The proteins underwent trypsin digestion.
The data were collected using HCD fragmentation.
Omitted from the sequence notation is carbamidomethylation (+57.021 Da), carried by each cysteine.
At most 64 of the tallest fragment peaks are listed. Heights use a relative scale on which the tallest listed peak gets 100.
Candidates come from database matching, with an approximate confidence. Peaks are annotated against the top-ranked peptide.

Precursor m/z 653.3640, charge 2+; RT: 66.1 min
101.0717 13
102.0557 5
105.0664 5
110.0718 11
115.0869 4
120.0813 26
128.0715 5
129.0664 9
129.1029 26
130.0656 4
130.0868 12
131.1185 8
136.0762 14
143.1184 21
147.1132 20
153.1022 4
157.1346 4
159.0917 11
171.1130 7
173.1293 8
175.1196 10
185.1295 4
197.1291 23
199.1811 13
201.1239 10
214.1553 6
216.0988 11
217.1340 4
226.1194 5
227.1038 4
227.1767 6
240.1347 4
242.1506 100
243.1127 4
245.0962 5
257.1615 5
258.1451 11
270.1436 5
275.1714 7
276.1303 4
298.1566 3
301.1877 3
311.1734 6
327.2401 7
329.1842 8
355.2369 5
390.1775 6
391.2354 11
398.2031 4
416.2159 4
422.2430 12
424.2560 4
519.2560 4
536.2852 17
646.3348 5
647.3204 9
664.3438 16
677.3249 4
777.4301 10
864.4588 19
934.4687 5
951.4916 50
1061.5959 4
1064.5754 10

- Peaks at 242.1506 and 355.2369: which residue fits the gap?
  Gap 113.0863: leucine or isoleucine (L/I), residue mass 113.0841.

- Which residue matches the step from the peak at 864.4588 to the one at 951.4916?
  The separation is 87.0328, consistent with serine (S) at residue mass 87.0320.

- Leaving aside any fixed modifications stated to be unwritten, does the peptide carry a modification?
  No modifications to list.

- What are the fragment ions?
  {"147.11": "y1", "275.17": "y2", "422.24": "y3", "536.29": "y4", "664.34": "y5", "777.43": "y6", "864.46": "y7", "951.49": "y8", "1064.58": "y9", "129.07": "b2", "242.15": "b3", "355.24": "b4", "129.10": "y1-H2O", "130.09": "y1-NH3", "257.16": "y2-H2O", "258.15": "y2-NH3", "519.26": "y4-NH3", "647.32": "y5-NH3", "934.47": "y8-NH3", "424.26": "b5-H2O", "101.07": "a2", "214.16": "a3", "327.24": "a4", "157.13": "AL-CO internal", "173.13": "LS-CO internal", "185.13": "AL internal", "199.18": "LL-CO internal", "201.12": "LS internal", "227.18": "LL internal", "311.17": "SIQ-H2O internal", "329.18": "SIQ internal", "390.18": "QNF internal", "416.22": "SSIQ internal", "120.08": "Imm-F"}

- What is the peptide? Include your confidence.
  GALLSSIQNFQK (prob. 0.99)

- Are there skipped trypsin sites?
  Missed sites: 0.

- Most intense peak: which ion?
  The annotation at m/z 242.1506 is b3, which stands for the first 3 residues (GAL), charge 1+.